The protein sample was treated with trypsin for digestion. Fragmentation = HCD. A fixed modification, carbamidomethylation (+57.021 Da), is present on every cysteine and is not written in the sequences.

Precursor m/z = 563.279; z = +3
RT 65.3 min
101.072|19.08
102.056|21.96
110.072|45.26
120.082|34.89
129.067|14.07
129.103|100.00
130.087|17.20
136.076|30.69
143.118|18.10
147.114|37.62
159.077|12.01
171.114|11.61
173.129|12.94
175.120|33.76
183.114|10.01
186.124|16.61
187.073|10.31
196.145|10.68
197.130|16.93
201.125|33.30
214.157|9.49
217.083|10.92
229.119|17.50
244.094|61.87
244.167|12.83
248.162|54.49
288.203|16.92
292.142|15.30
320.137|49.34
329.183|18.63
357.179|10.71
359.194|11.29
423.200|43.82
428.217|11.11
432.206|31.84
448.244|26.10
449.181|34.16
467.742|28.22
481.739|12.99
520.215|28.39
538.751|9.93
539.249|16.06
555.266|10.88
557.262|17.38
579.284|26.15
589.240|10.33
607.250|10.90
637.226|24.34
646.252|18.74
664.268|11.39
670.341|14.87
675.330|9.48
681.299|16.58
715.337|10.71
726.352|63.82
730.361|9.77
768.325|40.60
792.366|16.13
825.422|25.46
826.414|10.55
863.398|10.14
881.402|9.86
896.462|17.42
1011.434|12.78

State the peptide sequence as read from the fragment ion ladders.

A neutral mass of 1686.815 Da follows from the precursor at m/z 563.279 with charge 3+.

y series, read from the C-terminus, beginning at water plus a proton (19.018):
y1 147.114: +128.096 = K
y2 248.162: +101.048 = T
y4 448.244: +200.082 = possibly A + E
y5 579.284: +131.040 = M
y6 726.352: +147.068 = F
y7 825.422: +99.070 = V
y8 896.462: +71.040 = A
Subtracting the last y ion from MH+: 791.36 = a gap, not read here

We read the b series from the N-terminus, starting from a proton (1.007):
b? 320.137: +319.130 = a gap, not read here
b? 449.181: +129.044 = E
b? 520.215: +71.034 = A
b? 607.250: +87.035 = S
b? 664.268: +57.018 = G
b? 792.366: +128.098 = K
b? 863.398: +71.032 = A

These singly charged ions give only part of the sequence: [gap 319.130]EASGKAVFM[gap 200.082]TK.

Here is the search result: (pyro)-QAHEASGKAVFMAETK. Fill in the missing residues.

(pyro)-QAH accounts for the 319.130 gap (calc. 319.128).
AE accounts for the 200.082 gap (calc. 200.080).
The whole peptide comes to 1686.804 Da, against 1686.815 measured.

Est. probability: 0.99
Fragment assignments: 129.103 -> y1-H2O; 726.352 -> y6; 248.162 -> y2; 320.137 -> b3; 110.072 -> imm H; 423.200 -> b9-H2O++; 147.114 -> y1; 120.082 -> imm F; 449.181 -> b4; 432.206 -> b9++; 520.215 -> b5; 579.284 -> y5; 448.244 -> y4; 825.422 -> y7; 102.056 -> imm E; 101.072 -> imm Q; 646.252 -> b7-H2O; 143.118 -> internal AV-CO; 896.462 -> y8; 130.087 -> y1-NH3; 186.124 -> internal GK; 792.366 -> b8; 292.142 -> a3; 481.739 -> b10++; 159.077 -> internal AS; 171.114 -> internal AV; 664.268 -> b7; 359.194 -> y3-H2O; 607.250 -> b6; 555.266 -> b11++; 589.240 -> b6-H2O; 863.398 -> b9